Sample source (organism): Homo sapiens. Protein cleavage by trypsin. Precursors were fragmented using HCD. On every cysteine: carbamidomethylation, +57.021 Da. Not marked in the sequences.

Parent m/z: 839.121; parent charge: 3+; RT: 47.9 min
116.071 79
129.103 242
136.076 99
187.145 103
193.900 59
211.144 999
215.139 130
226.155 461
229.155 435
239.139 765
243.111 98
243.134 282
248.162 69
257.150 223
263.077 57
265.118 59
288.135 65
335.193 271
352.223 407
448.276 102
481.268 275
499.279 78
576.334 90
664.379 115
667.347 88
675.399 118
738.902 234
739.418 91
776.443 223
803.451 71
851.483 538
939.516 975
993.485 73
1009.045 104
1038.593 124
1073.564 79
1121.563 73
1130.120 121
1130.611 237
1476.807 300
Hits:
- [+42.0106]-TILEWEPKPVNQVYTVQISTK (99%)
Modifications: acetylation on the N-terminus; Chemical formula: C116H183N27O35; Calculated mass: 2514.3370 Da; Backbone bonds with an ion: 13 of 20; Organism: Homo sapiens; Precursor neutral mass: 2514.341 Da
Ions assigned:
116.071 79 a(1)
129.103 242 y(1)-H2O
136.076 99 Imm-Y
187.145 103 none
193.900 59 none
211.144 999 none
215.139 130 LE-CO internal
226.155 461 PK internal
229.155 435 a(2)
239.139 765 b(2)-H2O
243.111 98 NQ internal
243.134 282 LE internal
248.162 69 y(2)
257.150 223 b(2)
263.077 57 none
265.118 59 YT internal
288.135 65 none
335.193 271 y(3)
352.223 407 b(3)-H2O
448.276 102 y(4)
481.268 275 b(4)-H2O
499.279 78 b(4)
576.334 90 y(5)
664.379 115 PKPVNQ internal
667.347 88 b(5)-H2O
675.399 118 y(6)
738.902 234 y(13)^2
739.418 91 none
776.443 223 y(7)
803.451 71 none
851.483 538 y(15)^2
939.516 975 y(8)
993.485 73 none
1009.045 104 y(17)^2
1038.593 124 y(9)
1073.564 79 y(18)^2
1121.563 73 none
1130.120 121 y(19)^2
1130.611 237 none
1476.807 300 y(13)